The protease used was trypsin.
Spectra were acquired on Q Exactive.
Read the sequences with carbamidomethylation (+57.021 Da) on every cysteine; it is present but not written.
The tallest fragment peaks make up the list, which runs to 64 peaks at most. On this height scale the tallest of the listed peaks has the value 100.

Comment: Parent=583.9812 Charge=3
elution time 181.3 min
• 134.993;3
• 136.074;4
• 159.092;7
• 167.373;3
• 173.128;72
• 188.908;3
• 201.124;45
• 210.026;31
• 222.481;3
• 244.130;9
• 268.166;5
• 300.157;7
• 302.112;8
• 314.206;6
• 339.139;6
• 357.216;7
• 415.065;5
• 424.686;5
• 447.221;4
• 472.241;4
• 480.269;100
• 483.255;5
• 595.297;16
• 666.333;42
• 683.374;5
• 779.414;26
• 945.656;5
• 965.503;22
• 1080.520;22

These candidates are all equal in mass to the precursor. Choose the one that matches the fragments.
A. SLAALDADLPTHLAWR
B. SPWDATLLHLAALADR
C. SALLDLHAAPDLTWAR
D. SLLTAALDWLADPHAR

Result: D, SLLTAALDWLADPHAR. In terms of matched b and y ions, the counts are 1 for A, 0 for B, 0 for C and 9 for D.

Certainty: very strong
Identified fragments: 159.092 (imm(W)) | 173.128 (a2) | 201.124 (b2) | 244.130 (int. TAA) | 300.157 (int. ALD) | 302.112 (int. DW) | 314.206 (b3) | 357.216 (int. LTAA) | 480.269 (y4) | 483.255 (y8 2+) | 595.297 (y5) | 666.333 (y6) | 779.414 (y7) | 965.503 (y8) | 1080.520 (y9)